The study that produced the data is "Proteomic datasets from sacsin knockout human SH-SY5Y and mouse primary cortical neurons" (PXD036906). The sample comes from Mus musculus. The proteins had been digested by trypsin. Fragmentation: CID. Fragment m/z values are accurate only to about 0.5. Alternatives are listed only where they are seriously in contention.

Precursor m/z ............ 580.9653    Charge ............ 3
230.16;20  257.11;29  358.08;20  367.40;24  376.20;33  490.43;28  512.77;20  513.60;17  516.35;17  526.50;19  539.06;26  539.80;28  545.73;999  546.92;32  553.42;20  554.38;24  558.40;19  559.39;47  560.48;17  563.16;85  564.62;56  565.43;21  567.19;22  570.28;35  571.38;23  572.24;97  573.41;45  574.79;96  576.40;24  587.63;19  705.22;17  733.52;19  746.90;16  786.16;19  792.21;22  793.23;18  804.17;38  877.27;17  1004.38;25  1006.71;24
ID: (+229.16)-SATVEC(+57.02)MYGHK(+229.16)
P(correct): 90%
Formula: C69[13C]8H123N17[15N]2O22S2 | Calculated monoisotopic mass: 1739.8741 Da | Intensity explained: 9% | Cleavages seen: 3 of 10 | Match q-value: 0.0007 | Residues whose order the peaks leave open: S1-M7, Y8-G9
Identified fragments: parent-H2O 3+ (574.79), y1 (376.20), y2 2+ (257.11), y4 2+ (367.40), y3-NH3 (553.42)